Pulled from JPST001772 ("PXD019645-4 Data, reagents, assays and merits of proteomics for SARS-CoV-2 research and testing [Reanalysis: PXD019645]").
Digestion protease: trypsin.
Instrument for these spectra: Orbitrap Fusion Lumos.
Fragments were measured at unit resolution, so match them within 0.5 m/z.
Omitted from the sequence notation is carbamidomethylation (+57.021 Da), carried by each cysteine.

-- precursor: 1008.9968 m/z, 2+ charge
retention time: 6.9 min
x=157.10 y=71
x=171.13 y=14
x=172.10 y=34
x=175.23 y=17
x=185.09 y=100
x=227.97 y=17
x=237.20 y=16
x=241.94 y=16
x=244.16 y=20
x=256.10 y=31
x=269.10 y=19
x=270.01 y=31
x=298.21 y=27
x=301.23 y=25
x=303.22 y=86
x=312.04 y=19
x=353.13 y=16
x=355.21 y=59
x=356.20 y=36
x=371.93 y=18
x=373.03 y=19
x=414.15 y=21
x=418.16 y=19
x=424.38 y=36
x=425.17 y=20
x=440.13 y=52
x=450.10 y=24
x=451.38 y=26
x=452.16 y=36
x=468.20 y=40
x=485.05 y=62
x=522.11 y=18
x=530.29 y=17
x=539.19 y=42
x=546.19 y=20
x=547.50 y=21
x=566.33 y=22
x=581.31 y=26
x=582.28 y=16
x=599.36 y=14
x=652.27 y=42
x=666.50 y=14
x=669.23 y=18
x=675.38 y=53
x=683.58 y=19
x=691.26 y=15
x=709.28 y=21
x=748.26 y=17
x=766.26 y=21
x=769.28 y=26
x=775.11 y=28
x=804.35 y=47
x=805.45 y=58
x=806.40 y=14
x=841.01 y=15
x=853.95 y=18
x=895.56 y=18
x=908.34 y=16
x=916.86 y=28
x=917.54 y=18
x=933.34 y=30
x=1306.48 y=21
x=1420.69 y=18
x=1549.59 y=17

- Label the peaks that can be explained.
  303.22 y2 +RK, 418.16 y3 +D, 546.19 y4 +Q, 675.38 y5 +E, 804.35 y6 +E, 933.34 y7 +E, 775.11 y13(2+), 916.86 y16(2+) +LGN, 185.09 b2 +IA, 298.21 b3 +L, 355.21 b4 +G, 669.23 b7 +NEA, 451.38 b5-H2O, 452.16 b5-NH3, 581.31 b6-NH3, 652.27 b7-NH3, 157.10 a2

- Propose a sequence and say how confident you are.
  IALGNEASTVQEEEQDRK
Est. probability: 99%

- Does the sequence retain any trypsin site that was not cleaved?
  The count is 1, after R17.

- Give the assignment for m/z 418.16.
  That peak, m/z 418.16, is y3: the last 3 residues (DRK), charge 1+.

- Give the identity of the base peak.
  The peak at m/z 185.09 belongs to b2, i.e. the first 2 residues (IA), charge 1+.